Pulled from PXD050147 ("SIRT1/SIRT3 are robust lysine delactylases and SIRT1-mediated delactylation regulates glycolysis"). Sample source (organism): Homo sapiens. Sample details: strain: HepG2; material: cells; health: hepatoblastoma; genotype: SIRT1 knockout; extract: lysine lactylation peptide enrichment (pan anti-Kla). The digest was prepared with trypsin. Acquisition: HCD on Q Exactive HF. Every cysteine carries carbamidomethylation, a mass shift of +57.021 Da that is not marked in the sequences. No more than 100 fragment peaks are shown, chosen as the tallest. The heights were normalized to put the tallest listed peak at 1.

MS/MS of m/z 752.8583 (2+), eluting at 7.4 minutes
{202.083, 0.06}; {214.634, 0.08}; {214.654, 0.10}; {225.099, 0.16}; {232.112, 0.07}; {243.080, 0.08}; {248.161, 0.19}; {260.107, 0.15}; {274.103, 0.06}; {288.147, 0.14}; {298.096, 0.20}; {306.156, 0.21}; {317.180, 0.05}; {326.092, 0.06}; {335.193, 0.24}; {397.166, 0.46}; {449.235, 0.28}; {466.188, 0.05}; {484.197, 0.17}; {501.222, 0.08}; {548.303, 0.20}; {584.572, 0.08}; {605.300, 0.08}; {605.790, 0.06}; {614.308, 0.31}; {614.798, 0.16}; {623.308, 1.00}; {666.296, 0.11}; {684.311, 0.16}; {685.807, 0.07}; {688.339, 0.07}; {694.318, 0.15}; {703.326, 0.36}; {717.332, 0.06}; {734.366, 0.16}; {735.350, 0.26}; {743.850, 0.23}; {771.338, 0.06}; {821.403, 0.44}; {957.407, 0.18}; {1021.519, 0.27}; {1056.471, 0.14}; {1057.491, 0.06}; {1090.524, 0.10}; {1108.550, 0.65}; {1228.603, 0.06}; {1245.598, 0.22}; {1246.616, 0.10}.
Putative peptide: VCHSK[Lactyl]SGEVNSTK
Assignment confidence: very likely, 90%
Theoretical neutral mass: 1503.6988 Da; Explained intensity: 82%; Bonds covered: 10 of 12; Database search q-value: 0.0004; From protein: Protein SCAF11 (SCAF11, Q99590); Position in protein: 1416-1428; Organism: Homo sapiens
Assignments: 202.083 -> NS internal, 225.099 -> HS internal, 232.112 -> a_2, 248.161 -> y_2, 260.107 -> b_2, 274.103 -> SGE internal, 298.096 -> CH internal, 317.180 -> y_3-H2O, 335.193 -> y_3, 397.166 -> b_3, 449.235 -> y_4, 466.188 -> b_4-H2O, 484.197 -> b_4, 548.303 -> y_5, 614.308 -> y_11-H2O^2, 614.798 -> y_11-NH3^2, 623.308 -> y_11^2, 666.296 -> b_5-H2O, 684.311 -> b_5, 694.318 -> y_12-H2O^2, 703.326 -> y_12^2, 717.332 -> y_7-NH3, 734.366 -> y_7, 743.850 -> precursor-H2O^2, 771.338 -> b_6, 821.403 -> y_8, 957.407 -> b_8, 1021.519 -> y_9, 1056.471 -> b_9, 1090.524 -> y_10-H2O, 1108.550 -> y_10, 1245.598 -> y_11